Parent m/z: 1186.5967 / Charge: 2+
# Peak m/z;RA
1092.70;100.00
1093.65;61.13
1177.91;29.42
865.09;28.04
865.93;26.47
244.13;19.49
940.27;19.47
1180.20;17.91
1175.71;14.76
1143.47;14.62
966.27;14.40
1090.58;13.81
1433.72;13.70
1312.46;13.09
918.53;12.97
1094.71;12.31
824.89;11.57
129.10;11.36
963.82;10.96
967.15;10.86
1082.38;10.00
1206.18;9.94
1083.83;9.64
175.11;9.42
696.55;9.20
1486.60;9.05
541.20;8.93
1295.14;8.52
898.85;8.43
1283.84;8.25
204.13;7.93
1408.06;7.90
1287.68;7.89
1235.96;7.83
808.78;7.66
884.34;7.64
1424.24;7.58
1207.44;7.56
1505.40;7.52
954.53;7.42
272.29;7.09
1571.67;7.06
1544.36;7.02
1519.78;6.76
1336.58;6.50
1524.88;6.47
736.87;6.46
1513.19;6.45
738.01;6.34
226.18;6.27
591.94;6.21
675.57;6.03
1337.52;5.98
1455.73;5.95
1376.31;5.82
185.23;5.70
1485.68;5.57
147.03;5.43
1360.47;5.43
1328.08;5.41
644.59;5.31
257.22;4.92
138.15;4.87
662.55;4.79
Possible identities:
- ALFDYDKTKDSGLPSQGLNFR - near certain
Formula: C106H162N28O34
Theoretical neutral mass: 2371.1808 Da
Precursor mass error: -0.8 ppm
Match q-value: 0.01
Protein match: Disks large homolog 1 (Dlg1, Q811D0)
Measured neutral mass: 2371.179 Da
Order not shown by the fragments: A1-L2, F3-D4, Y5-D6, S11-L13, P14-F20
Fragment matches:
m/z 175.11: y1+
m/z 185.23: b2+
m/z 824.89: y15++
m/z 918.53: y8+
m/z 954.53: b8+
m/z 963.82: y17++
m/z 1082.38: b9+
m/z 1175.71: y11+
m/z 1177.91: precursor-H2O++
m/z 1519.78: y14+

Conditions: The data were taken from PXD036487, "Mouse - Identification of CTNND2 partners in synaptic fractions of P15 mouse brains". Sample: Mus musculus. Digestion of the proteins employed trypsin. Fragment spectra were generated by HCD and measured on Orbitrap Fusion. Fragment m/z values are accurate only to about 0.5.